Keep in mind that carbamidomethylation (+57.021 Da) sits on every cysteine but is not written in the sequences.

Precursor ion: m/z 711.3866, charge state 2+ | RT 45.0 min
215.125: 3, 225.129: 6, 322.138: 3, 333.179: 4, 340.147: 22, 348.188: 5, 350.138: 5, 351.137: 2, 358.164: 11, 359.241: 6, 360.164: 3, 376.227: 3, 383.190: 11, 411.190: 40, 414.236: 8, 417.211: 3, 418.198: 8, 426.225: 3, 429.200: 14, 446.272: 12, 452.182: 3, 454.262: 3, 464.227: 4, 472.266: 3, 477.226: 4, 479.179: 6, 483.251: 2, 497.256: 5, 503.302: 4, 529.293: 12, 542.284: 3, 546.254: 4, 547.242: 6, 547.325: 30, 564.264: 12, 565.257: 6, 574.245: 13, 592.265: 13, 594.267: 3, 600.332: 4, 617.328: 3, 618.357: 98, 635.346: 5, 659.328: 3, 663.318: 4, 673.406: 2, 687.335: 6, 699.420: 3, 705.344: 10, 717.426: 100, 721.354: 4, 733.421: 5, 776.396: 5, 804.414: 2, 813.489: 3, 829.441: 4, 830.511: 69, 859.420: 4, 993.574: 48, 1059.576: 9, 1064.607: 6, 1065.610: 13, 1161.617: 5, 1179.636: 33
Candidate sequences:
#1 ELDAYLVATSIAR - high, 99%
Mods: none | Calculated monoisotopic mass: 1420.7562 Da | Precursor mass error: +1.7 ppm | Intensity explained: 74% | Backbone bonds with an ion: 9 of 12 | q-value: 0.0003 | Source protein: Small ribosomal subunit protein uS3 (rpsC, A5FMZ4) | Organism: Flavobacterium johnsoniae | Neutral mass: 1420.759 Da | Termini: one end was not made by the enzyme
Ion assignments: 340.15: b(3)-H2O, 350.14: int(DAY), 358.16: b(3), 359.24: y(3), 411.19: b(4)-H2O, 429.20: b(4), 446.27: y(4), 547.33: y(5), 564.26: a(5), 574.25: b(5)-H2O, 592.27: b(5), 618.36: y(6), 687.34: b(6)-H2O, 699.42: y(7)-H2O, 705.34: b(6), 717.43: y(7), 804.41: b(7), 813.49: y(8)-NH3, 830.51: y(8), 993.57: y(9), 1064.61: y(10), 1161.62: y(11)-H2O, 1179.64: y(11)

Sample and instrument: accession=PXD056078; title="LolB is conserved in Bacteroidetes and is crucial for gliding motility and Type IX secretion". Source organism: Flavobacterium johnsoniae. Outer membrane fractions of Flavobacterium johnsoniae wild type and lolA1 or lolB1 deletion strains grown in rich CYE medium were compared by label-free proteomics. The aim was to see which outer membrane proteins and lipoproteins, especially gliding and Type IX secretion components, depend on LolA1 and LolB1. For digestion, trypsin was used. Analysis was carried out on timsTOF Pro.